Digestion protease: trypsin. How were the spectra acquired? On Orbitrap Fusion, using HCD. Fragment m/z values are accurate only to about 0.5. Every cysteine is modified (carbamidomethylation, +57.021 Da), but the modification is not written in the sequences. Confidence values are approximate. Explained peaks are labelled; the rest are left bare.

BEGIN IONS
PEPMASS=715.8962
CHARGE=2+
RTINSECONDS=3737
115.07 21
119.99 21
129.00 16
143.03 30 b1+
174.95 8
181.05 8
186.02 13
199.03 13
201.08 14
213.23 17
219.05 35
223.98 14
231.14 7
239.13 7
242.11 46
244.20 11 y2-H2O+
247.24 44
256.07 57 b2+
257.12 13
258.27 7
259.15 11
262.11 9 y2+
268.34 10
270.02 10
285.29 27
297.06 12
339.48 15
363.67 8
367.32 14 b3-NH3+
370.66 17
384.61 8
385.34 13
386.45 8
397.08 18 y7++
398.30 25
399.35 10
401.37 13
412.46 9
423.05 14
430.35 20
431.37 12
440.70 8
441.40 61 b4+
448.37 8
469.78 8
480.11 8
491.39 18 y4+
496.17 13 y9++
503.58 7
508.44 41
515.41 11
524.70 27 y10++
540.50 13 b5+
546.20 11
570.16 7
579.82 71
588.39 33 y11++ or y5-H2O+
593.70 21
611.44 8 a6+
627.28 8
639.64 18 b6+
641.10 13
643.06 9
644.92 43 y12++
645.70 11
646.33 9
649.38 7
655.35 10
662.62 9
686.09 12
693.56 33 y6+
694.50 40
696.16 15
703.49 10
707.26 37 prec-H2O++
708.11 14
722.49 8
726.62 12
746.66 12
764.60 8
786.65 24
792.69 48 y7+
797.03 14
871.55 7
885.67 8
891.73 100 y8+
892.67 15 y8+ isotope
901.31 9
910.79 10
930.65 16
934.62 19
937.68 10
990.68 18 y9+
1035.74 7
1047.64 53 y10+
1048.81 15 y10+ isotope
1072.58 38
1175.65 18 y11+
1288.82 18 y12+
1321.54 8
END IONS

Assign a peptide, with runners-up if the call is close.
[Carbamyl]-VLQGVVVSDKTDK
Assignment confidence: probable
Alternatives: -

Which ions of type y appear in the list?
y2, y4, y6, y7, y8, y9, y10, y11 and y12.

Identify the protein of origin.
Small ribosomal subunit protein uS17 (rpsQ, A9W4R0), residues 5 to 17.

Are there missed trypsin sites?
Missed after K10; count 1.

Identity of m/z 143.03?
m/z 143.03 = b1+; the first residue (V), charge 1+.